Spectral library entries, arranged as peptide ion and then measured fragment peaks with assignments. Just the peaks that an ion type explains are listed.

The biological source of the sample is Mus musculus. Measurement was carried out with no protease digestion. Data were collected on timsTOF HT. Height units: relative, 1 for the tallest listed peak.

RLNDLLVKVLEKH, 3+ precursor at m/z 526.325
341.257/0.087 int(LVK)
371.231/0.110 int(LEK)
377.236/0.159 y6++
413.214/0.154 y3
499.266/0.568 b4
520.646/0.073 precursor-NH3+++
520.979/0.083 precursor-NH3+++ isotope
582.878/0.218 b10++
608.337/0.083 y5-NH3
612.349/0.687 b5
625.369/0.277 y5
647.403/0.129 b11++
697.436/0.090 a6
702.436/0.194 b12-H2O++
711.441/0.118 b12++
711.942/0.197 b12++ isotope
725.429/1.000 b6
753.457/0.399 y6
796.500/0.097 a7
824.497/0.482 b7
852.526/0.093 y7
952.596/0.106 b8
1051.661/0.078 b9
Chance of being right: 0.99

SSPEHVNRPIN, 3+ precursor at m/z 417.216
343.201/0.274 y3
425.243/0.300 y7++
463.232/0.194 int(PEHV)
489.765/0.268 y8++
529.282/0.297 y9-H2O++
538.286/1.000 y9++
613.336/0.256 y5
695.396/0.312 y6-NH3
712.417/0.667 y6
849.473/0.571 y7
Chance of being right: 0.99

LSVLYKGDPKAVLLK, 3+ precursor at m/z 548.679
282.184/0.176 b3-H2O
292.169/0.144 int(YK)
300.193/0.193 b3
384.774/0.757 y7++
397.280/0.093 int(AVLL)
413.277/0.141 b4
464.212/0.285 int(YKGD)
534.848/0.192 y10++
543.387/0.478 y5
576.340/0.191 b5
616.375/0.221 y11++
622.429/0.213 int(PKAVLL)
671.479/0.803 y6
672.917/0.454 y12++
722.453/0.203 y13++
765.968/0.389 y14++
768.528/0.354 y7
876.486/1.000 b8
940.581/0.229 y9
1231.746/0.140 y11
Chance of being right: 0.99